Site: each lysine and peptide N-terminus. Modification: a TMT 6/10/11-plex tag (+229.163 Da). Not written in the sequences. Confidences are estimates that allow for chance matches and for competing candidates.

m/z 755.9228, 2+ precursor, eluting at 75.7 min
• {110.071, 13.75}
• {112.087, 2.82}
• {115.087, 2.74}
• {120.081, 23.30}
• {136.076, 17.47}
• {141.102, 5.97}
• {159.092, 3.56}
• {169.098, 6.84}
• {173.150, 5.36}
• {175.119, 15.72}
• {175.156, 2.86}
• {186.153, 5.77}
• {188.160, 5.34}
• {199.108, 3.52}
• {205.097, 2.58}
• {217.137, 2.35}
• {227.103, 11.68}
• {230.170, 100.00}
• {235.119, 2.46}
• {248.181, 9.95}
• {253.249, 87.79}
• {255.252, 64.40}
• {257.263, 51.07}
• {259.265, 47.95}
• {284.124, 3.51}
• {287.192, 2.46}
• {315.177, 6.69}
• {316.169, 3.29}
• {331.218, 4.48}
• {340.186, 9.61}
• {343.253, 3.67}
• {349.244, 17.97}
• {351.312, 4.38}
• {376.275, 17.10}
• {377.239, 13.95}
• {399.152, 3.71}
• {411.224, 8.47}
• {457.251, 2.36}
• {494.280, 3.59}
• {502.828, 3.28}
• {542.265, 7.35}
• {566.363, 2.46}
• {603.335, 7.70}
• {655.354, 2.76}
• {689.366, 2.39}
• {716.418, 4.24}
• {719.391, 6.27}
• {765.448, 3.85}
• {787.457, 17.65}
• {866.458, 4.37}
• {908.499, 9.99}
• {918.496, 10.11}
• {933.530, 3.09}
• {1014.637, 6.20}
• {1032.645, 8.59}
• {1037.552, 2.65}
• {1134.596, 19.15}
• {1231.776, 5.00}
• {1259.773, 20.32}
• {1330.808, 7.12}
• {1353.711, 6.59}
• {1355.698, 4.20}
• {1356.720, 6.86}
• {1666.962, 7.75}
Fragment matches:
ion	m/z
y1 +R	175.119
y8	908.499
y9 +E	1037.552
y10 +P	1134.596
b1 +F	377.239
b3 +PE	603.335
b4 +L	716.418
b5 +A	787.457
b6 +M	918.496
a1	349.244
internal LAM	316.169
internal PEL	340.186
internal PELA	411.224
internal PELAM	542.265
Imm-R-NH3	112.087
Imm-F	120.081
Imm-Y	136.076
tag ion	230.170
Top candidate: FPELAMIYAAR
How sure: very high, 99%
Alternatives: none
Modifications: only the fixed ones
Chemical formula: C68[13C]4H112N15[15N]O17S
Monoisotopic mass: 1509.8217 Da
Mass error: +6.2 ppm
Share of listed intensity explained: 37%
Bonds covered: 7 of 10
From protein: Omega-amidase (KIW84_051227, A0A9D5ADB7)
Organism: Pisum sativum
Residues whose order the peaks leave open: I7-A10

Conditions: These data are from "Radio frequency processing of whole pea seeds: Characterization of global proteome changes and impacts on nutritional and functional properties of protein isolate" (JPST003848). Sample from Lathyrus oleraceus subsp. oleraceus. Sample details: material: seed protein isolate. Digestion: trypsin. Recorded on Q Exactive.